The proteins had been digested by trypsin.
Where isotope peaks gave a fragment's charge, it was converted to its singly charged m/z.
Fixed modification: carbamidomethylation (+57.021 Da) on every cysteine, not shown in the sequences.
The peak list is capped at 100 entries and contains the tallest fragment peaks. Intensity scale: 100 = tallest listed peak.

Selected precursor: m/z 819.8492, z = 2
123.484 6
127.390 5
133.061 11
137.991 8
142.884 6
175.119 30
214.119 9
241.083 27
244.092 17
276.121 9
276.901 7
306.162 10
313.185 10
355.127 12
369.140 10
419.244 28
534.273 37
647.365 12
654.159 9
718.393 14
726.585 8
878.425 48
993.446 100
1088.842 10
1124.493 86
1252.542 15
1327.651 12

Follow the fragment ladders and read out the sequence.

Precursor at m/z 819.8492 and 2+, hence neutral mass 1637.684 Da.

Stepping through the y ions from the C-terminus, beginning from water plus a proton (19.018):
y1 175.119: +156.101 = R
y2 306.162: +131.043 = M
y3 419.244: +113.082 = L/I
y4 534.273: +115.029 = D
y5 647.365: +113.092 = L/I
y6 718.393: +71.028 = A
y7 878.425: +160.032 = C(+57.02)
y8 993.446: +115.021 = D
y9 1124.493: +131.047 = M
y10 1252.542: +128.049 = Q
From the last y ion to the whole peptide (MH+): 386.15 = residues not identified by this step

Combined: {386.15}QMDCALDLMR. These steps give only the mass of each gap. Leu and Ile weigh the same, so both are written L.

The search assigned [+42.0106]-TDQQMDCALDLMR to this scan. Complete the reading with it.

386.15 = [+42.0106]-TDQ (calculated 386.144)
The peptide's calculated mass is 1637.685 Da.

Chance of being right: 99%
What each peak is: y1 = 175.119 | b2-18 = 241.083 | internal DQ = 244.092 | y2 = 306.162 | b3-18 = 369.140 | y3 = 419.244 | y4 = 534.273 | y5 = 647.365 | y6 = 718.393 | y7 = 878.425 | y8 = 993.446 | y9 = 1124.493 | y10 = 1252.542